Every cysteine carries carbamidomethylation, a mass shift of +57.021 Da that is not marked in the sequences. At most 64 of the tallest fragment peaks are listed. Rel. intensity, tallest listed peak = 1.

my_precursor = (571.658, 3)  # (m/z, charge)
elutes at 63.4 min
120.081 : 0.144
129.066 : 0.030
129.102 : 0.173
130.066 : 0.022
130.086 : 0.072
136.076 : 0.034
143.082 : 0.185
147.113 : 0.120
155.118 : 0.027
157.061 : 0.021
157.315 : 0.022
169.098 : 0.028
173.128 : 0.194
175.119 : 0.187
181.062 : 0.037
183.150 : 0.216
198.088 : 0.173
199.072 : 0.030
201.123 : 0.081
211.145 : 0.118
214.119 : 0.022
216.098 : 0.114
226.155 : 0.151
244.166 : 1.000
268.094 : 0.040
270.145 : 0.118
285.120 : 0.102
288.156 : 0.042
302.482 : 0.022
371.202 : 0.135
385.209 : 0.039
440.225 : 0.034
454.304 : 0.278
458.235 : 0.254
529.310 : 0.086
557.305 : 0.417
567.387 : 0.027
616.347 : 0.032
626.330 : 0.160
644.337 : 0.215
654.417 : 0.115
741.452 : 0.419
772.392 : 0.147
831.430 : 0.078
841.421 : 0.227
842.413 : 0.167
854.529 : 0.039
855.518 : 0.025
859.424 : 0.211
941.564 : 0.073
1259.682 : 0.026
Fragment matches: {"147.113": "y1 +K", "244.166": "y2 +P", "454.304": "y4 +PI", "567.387": "y5 +L", "654.417": "y6 +S", "741.452": "y7 +S", "854.529": "y8 +L", "941.564": "y9 +S", "371.202": "b3 +RVD", "458.235": "b4 +S", "557.305": "b5 +V", "644.337": "b6 +S", "772.392": "b7 +Q", "859.424": "b8 +S", "1259.682": "b12", "129.102": "y1-18", "130.086": "y1-17", "226.155": "y2-18", "440.225": "b4-18", "270.145": "b5-18^2", "626.330": "b6-18", "841.421": "b8-18", "842.413": "b8-17", "529.310": "a5", "831.430": "a8", "173.128": "int SL-28", "183.150": "int LP-28", "198.088": "int SQ-18", "201.123": "int SL", "211.145": "int LP", "216.098": "int SQ", "288.156": "int SLS", "385.209": "int SSLP"}
Candidate peptides:
- RVDSVSQSLSSLPIPK (prob. 99%)
Calculated monoisotopic mass: 1711.9468 Da
Explained intensity: 85%
Cleavages seen: 12 of 15
Measured neutral mass: 1711.952 Da
Residues the ladder does not order: R1-D3, P13-I14

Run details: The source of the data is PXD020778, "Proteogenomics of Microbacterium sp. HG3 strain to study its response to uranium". The biological source of the sample is Microbacterium sp. Conditions of this sample: strain: HG3. enzyme=trypsin. Mass spectrometer used: Q Exactive HF.